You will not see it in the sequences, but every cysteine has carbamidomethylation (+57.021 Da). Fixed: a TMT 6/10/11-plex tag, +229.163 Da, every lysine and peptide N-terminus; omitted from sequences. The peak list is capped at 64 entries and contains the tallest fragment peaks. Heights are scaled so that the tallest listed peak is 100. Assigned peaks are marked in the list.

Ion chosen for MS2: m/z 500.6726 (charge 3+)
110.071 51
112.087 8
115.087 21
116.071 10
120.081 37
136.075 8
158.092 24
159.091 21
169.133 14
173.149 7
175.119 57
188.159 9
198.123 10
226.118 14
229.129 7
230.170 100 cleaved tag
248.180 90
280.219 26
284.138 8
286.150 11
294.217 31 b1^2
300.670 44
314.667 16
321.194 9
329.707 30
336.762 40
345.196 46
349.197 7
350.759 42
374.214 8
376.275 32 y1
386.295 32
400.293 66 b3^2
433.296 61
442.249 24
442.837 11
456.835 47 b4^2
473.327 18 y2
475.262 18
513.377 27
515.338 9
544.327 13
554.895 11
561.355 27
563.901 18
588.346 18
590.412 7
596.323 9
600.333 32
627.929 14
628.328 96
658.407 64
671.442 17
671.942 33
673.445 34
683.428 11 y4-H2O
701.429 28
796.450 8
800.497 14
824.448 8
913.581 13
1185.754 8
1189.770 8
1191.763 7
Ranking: {"KVLLDPK": "80%"}
Precursor neutral mass: 1498.996 Da

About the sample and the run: The sample originates from Mus musculus. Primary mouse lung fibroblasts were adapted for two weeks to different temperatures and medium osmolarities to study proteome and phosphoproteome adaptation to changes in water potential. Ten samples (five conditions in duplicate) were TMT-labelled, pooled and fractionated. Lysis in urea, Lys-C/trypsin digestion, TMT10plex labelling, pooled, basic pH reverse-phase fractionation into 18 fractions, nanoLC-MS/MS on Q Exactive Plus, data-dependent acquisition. Sample conditions: material: primary lung fibroblasts; tmt channels: control, hypoosmotic, hyperosmotic, low temperature, high temperature (duplicates) mixed in one run. Protein cleavage by trypsin. Fragmentation method: HCD.